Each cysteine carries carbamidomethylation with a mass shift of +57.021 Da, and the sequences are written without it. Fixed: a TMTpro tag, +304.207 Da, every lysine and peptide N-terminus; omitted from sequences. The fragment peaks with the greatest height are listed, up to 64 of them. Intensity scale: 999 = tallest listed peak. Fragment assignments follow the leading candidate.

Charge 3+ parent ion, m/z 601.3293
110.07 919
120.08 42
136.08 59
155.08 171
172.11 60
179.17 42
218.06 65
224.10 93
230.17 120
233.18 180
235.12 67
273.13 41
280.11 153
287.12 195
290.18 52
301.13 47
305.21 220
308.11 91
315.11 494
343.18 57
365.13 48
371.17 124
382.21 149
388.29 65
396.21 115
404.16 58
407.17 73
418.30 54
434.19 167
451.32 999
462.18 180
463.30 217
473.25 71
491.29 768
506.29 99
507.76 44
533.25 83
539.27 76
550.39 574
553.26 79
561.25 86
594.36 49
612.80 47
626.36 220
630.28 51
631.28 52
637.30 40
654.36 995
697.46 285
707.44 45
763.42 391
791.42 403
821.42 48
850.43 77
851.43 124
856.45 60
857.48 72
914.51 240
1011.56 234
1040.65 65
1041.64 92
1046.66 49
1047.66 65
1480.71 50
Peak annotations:
mz,ion
451.32,y1 +K
550.39,y2 +V
697.46,y3 +F
914.51,y5 +GC
1011.56,y6 +P
506.29,y6²⁺
491.29,b1 +W
654.36,b2 +Y
791.42,b3 +H
396.21,b3²⁺
473.25,b5²⁺ +PG
553.26,b6²⁺ +C
463.30,a1
626.36,a2
763.42,a3
155.08,int. PG
218.06,int. GC
235.12,int. HP
273.13,int. YH-CO
280.11,int. CF-CO
301.13,int. YH
308.11,int. CF
315.11,int. PGC
365.13,int. GCF
407.17,int. CFV
462.18,int. PGCF
561.25,int. PGCFV
110.07,immonium H
120.08,immonium F
136.08,immonium Y
305.21,tag ion
Interpretation: WYHPGCFVK (very strong)
Formula: C74[13C]14H126N16[15N]4O18S
Matched intensity: 76%
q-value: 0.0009
Source protein: Poly [ADP-ribose] polymerase 1 (PARP1, P09874)
Protein's organism: Homo sapiens
Order not shown by the fragments: none

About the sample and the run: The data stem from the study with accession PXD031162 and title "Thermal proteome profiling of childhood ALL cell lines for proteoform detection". The sample originates from Homo sapiens. Recorded for this sample: material: cells; health: childhood B cell precursor acute lymphoblastic leukemia; extract: soluble protein after heat treatment; fraction: 56. Peptides were generated by digestion with trypsin. Peptides were fragmented with HCD and the spectra were recorded on Q Exactive HF.